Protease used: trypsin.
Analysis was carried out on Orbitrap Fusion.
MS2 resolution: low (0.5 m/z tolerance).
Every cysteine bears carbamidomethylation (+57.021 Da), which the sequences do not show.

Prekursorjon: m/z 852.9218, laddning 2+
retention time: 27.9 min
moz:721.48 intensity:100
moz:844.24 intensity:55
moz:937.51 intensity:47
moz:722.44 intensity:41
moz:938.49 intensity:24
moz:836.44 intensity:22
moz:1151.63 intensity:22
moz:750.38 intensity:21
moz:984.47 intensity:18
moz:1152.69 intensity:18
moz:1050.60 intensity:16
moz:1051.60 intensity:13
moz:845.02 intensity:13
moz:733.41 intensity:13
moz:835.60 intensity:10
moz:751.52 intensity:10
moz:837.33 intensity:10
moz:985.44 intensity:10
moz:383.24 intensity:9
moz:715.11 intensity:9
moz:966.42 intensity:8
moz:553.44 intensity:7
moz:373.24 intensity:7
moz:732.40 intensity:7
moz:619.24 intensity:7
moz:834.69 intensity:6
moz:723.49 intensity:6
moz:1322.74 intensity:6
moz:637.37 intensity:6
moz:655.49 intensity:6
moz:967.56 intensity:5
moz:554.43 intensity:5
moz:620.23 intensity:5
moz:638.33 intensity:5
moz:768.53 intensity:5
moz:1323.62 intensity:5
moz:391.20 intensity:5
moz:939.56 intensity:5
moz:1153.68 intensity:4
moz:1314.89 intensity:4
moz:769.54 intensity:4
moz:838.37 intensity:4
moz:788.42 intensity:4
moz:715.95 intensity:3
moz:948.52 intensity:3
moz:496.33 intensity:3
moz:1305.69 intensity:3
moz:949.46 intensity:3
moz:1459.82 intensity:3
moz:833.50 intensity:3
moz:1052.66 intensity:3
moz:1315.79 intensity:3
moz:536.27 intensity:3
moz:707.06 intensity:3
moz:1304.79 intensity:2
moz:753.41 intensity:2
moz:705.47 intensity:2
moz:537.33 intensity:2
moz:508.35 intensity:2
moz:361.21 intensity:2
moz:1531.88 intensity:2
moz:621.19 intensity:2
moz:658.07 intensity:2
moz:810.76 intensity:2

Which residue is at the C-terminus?
Arginine (R)

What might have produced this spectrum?
EFNYTITDPAGIHAR (confident, 99%)

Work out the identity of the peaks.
[(361.21, "y7^2+"), (373.24, "b3-H2O"), (383.24, "y3"), (391.20, "b3"), (496.33, "y4"), (536.27, "b4-H2O"), (553.44, "y5"), (637.37, "b5-H2O"), (658.07, "y12^2+"), (715.11, "y13^2+"), (721.48, "y7"), (722.44, "y7 M+1"), (750.38, "b6-H2O"), (751.52, "b6-H2O M+1"), (768.53, "b6"), (788.42, "y14^2+"), (836.44, "y8"), (837.33, "y8 M+1"), (844.24, "p-H2O^2+"), (937.51, "y9"), (938.49, "y9 M+1"), (966.42, "b8-H2O"), (984.47, "b8"), (985.44, "b8 M+1"), (1050.60, "y10"), (1051.60, "y10 M+1"), (1151.63, "y11"), (1152.69, "y11 M+1"), (1304.79, "b12-H2O"), (1305.69, "b12-NH3"), (1322.74, "b12"), (1323.62, "b12 M+1"), (1459.82, "b13")]

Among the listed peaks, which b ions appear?
b3, b6, b8, b12 and b13.

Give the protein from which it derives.
HPr family phosphocarrier protein (B2M23_13050, A0AAC9W3T3), residues 3 to 17; number of other genes with the same peptide: 1.